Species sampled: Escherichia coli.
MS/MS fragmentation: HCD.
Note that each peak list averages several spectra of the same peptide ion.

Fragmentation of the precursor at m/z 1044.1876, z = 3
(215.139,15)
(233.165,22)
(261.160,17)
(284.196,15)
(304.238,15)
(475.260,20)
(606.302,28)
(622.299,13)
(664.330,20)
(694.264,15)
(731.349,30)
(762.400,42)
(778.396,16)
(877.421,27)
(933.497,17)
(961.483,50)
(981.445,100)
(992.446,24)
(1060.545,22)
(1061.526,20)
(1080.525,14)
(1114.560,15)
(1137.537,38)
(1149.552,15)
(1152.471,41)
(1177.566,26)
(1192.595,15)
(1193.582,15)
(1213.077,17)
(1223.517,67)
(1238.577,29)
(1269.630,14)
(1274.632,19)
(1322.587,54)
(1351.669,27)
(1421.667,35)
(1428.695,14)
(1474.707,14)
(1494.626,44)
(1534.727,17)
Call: FLSNMLAGVGGIDHALLVVAC(cam)DDGVMAQTR
Match probability: 0.99
PTMs: carbamidomethylation on C21
Intensity explained: 46%
Bond coverage: 15 of 29
Organism: Escherichia coli
Residues the ladder does not order: F1-L2, S3-M5, G8-V9, G10-L16, G24-V25, A27-R30
Annotation: 233.165: a2, 261.160: b2, 475.260: y4, 606.302: y5, 762.400: y7, 877.421: y8, 933.497: b9, 992.446: y9, 1061.526: b21-NH3^2, 1152.471: y10, 1177.566: y23^2, 1213.077: y24^2, 1223.517: y11, 1269.630: y25^2, 1322.587: y12, 1421.667: y13, 1534.727: y14